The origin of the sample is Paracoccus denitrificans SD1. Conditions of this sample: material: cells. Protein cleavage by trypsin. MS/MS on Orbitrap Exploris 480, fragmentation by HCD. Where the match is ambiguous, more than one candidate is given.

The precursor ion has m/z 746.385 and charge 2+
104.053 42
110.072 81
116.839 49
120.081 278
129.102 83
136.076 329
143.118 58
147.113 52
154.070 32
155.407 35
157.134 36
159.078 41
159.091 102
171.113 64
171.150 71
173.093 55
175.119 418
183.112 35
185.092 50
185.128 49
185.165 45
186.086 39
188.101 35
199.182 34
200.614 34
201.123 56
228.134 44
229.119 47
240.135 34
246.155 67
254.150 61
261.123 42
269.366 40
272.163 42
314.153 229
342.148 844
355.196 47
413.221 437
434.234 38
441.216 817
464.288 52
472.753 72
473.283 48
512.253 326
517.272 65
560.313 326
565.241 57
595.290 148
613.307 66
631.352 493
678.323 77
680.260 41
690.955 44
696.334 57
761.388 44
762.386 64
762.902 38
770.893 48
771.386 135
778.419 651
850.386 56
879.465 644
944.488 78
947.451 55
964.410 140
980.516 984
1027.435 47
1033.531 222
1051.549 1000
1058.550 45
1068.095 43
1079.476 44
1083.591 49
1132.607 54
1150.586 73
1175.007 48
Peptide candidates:
1. [Gln->pyro-Glu]-QMVVATTFASNIAR [0.99]
Mods: cyclisation to pyroglutamate on the N-terminus; Chemical formula: C65H106N18O20S; Theoretical neutral mass: 1490.7551 Da; Explained intensity: 73%; Bonds covered: 10 of 13; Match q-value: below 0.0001; From protein: Beta-lactamase domain protein (Pden_2228, A1B476); Observed mass: 1490.755 Da
Peak identities:
104.053 → M immonium
120.081 → F immonium
143.118 → int(VA-CO)
157.134 → int(IA-CO)
171.113 → int(VA)
173.093 → int(AT)
175.119 → y1
185.128 → int(IA)
228.134 → int(NI)
246.155 → y2
314.153 → a3
342.148 → b3
413.221 → a4
441.216 → b4
473.283 → y4
512.253 → b5
517.272 → y10-H2O++
560.313 → y5
595.290 → b6-H2O
613.307 → b6
631.352 → y6
696.334 → b7-H2O
761.388 → y7-NH3
778.419 → y7
879.465 → y8
980.516 → y9
1051.549 → y10
1132.607 → y11-H2O